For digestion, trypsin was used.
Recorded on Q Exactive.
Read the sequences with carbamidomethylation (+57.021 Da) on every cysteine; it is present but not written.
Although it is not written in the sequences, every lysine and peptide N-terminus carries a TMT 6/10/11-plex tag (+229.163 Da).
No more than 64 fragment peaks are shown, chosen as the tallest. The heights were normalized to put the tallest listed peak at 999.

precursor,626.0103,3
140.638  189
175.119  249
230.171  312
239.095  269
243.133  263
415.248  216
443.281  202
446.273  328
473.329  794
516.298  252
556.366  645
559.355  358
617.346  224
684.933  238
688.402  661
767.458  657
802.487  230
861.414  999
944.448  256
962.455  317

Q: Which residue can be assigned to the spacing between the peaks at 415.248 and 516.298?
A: Peak-to-peak difference 101.050; matches threonine (T), residue mass 101.048.

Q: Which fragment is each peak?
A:
175.119: y1
446.273: y4
559.355: y5
688.402: y6
415.248: b3
516.298: b4
617.346: b5
861.414: b7
962.455: b8
944.448: b8-H2O
243.133: int IE
230.171: whole tag

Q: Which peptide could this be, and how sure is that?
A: GAGTTEDTLIEILASR (prob. 99%)

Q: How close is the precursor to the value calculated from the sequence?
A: The mass error is -3.3 ppm, as the calculated m/z is 626.0123.

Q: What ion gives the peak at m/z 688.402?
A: m/z 688.402 is y6: the last 6 residues (EILASR), charge 1+.

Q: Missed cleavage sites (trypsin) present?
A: Missed cleavages: none.

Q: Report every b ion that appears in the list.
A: b3, b4, b5, b7 and b8.